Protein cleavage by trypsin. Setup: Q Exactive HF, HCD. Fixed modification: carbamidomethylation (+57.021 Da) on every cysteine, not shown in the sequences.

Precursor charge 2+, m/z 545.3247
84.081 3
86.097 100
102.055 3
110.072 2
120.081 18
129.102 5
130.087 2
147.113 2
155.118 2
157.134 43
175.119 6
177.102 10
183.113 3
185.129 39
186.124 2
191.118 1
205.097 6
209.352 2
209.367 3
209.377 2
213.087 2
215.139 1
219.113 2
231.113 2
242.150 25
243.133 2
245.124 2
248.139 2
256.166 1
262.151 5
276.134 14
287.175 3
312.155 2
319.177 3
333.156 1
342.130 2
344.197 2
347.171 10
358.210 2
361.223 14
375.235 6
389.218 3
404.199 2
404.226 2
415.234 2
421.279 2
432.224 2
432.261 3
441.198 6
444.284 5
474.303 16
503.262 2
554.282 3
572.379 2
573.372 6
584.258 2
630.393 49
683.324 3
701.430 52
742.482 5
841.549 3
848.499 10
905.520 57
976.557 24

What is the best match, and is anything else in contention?
IAGFAGVVLSR
Estimated confidence: secure

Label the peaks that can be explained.
86.10 is immonium L/I, 120.08 is immonium F, 157.13 is a(2), 175.12 is y(1), 177.10 is int. GF-CO, 185.13 is b(2), 191.12 is int. FA-CO, 205.10 is int. GF, 219.11 is int. FA, 242.15 is b(3), 245.12 is y(2)-NH3, 256.17 is int. GVV, 262.15 is y(2), 276.13 is int. AGF, 333.16 is int. GFAG, 347.17 is int. AGFA, 358.21 is y(3)-NH3, 361.22 is a(4), 375.24 is y(3), 389.22 is b(4), 474.30 is y(4), 573.37 is y(5), 630.39 is y(6), 701.43 is y(7), 848.50 is y(8), 905.52 is y(9), 976.56 is y(10)

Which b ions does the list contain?
b2, b3 and b4.

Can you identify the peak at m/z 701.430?
The ion at m/z 701.430 is y(7), corresponding to the last 7 residues (AGVVLSR), charge 1+.

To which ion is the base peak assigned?
That peak, m/z 86.097, is immonium L/I: the immonium ion of leucine or isoleucine.

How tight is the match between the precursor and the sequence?
The deviation from the calculated m/z of 545.3244 is +0.6 ppm.